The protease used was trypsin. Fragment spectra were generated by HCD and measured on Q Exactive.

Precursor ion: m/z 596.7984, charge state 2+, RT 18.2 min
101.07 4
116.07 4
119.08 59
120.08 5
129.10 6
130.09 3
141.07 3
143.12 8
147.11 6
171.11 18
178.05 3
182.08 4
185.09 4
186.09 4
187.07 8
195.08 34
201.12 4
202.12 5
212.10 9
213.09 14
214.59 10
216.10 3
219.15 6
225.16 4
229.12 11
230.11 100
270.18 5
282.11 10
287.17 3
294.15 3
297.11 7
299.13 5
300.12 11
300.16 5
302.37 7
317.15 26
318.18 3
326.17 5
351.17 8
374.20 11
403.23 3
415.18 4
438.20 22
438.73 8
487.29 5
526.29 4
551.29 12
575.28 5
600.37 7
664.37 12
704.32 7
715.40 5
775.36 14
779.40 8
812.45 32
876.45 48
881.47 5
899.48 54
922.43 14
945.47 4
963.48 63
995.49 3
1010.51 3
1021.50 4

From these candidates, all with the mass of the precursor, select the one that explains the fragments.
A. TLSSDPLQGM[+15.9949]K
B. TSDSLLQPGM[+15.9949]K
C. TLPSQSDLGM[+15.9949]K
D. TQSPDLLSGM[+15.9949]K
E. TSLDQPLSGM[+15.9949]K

D

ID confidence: almost certain
Ion assignments: b2 = 230.11, y9 = 963.48, y9-CH4SO = 899.48, y8 = 876.45, y8-CH4SO = 812.45, b3 = 317.15, y4 = 438.20, b2-NH3 = 213.09, y5 = 551.29, y6 = 664.37, int(DL) = 229.12, b3-NH3 = 300.12, y4-CH4SO = 374.20, b2-H2O = 212.10, y3 = 351.17, y7 = 779.40, y8++ = 438.73, y6-CH4SO = 600.37, y1-H2O = 129.10, y1 = 147.11, a2 = 202.12, y5-CH4SO = 487.29, y7-CH4SO = 715.40, int(PDL) = 326.17, b3-H2O = 299.13, y9-H2O = 945.47, int(PDLLS) = 526.29, int(LS) = 201.12, imm. Q = 101.07, int(SP) = 185.09, y2 = 294.15, int(QS) = 216.10, y3-CH4SO = 287.17, y1-NH3 = 130.09